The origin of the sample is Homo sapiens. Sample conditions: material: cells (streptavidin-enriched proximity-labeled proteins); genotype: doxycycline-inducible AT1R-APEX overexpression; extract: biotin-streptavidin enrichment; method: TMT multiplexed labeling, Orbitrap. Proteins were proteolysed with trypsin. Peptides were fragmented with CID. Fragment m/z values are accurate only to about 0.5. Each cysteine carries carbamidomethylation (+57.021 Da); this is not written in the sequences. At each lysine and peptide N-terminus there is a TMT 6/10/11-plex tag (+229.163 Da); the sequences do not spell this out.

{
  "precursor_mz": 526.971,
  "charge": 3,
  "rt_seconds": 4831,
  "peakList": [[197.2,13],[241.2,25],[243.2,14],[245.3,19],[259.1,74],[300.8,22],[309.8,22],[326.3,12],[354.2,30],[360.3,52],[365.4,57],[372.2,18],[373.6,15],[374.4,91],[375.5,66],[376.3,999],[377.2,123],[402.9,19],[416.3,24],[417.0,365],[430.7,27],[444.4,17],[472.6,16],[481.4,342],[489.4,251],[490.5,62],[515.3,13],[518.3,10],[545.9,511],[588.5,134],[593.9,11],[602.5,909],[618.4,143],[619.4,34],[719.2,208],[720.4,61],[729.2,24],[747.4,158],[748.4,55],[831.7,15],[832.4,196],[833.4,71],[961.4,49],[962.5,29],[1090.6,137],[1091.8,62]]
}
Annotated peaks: 309.8 is y3++ | 360.3 is b4++ | 365.4 is y4-H2O++ | 374.4 is y4++ | 376.3 is y1 | 377.2 is y1 13C | 417.0 is b5++ | 430.7 is y5++ | 481.4 is b6++ | 489.4 is y2 | 490.5 is y2 13C | 545.9 is b7++ | 588.5 is b3 | 602.5 is b8++ | 618.4 is y3 | 619.4 is y3 13C | 719.2 is b4 | 720.4 is b4 13C | 747.4 is y4 | 748.4 is y4 13C | 832.4 is b5 | 833.4 is b5 13C | 961.4 is b6 | 962.5 is b6 13C | 1090.6 is b7 | 1091.8 is b7 13C
Possible peptides:
  IMNMIEEIK [99%]
Elemental formula: C64[13C]8H125N13[15N]2O19S2
Matched intensity: 92%
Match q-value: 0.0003
Protein match: BAR/IMD domain-containing adapter protein 2-like 1 (BAIAP2L1, Q9UHR4)
Species: Homo sapiens
Precursor neutral mass: 1577.891 Da